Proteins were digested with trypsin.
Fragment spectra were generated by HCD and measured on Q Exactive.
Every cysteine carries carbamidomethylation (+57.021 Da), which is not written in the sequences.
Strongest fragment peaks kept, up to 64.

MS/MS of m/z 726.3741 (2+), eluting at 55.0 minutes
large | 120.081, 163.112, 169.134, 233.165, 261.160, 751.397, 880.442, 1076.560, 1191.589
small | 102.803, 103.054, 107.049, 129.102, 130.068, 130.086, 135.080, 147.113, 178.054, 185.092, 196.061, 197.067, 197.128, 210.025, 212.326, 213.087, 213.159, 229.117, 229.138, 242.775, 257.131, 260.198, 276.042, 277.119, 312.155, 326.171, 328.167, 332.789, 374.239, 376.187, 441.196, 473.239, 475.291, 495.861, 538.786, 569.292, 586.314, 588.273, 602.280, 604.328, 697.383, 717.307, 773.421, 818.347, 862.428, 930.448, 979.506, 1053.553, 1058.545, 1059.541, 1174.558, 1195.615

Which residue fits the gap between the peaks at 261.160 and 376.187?
Observed difference: 115.027. Matching residue: aspartate (D). Residue mass: 115.027.

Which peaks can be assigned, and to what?
y1 (147.11) | y2 (260.20) | y3 (374.24) | y4 (475.29) | y5 (604.33) | y6 (751.40) | y7 (880.44) | y8 (979.51) | y9 (1076.56) | y9 2+ (538.79) | y10 (1191.59) | b2 (261.16) | b3 (376.19) | b4 (473.24) | y1-H2O (129.10) | y1-NH3 (130.09) | y5-H2O (586.31) | y7-H2O (862.43) | y9-H2O (1058.55) | y9-NH3 (1059.54) | a2 (233.17) | int. PV-CO (169.13) | int. DP-CO (185.09) | int. PV (197.13) | int. DP (213.09) | int. ID (229.12) | int. EF (277.12) | int. DPV (312.16) | int. IDP (326.17) | int. DPVE (441.20) | int. PVEFE (602.28) | immonium F (120.08)

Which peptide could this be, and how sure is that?
- FIDPVEFETNLK [almost certain, 99%]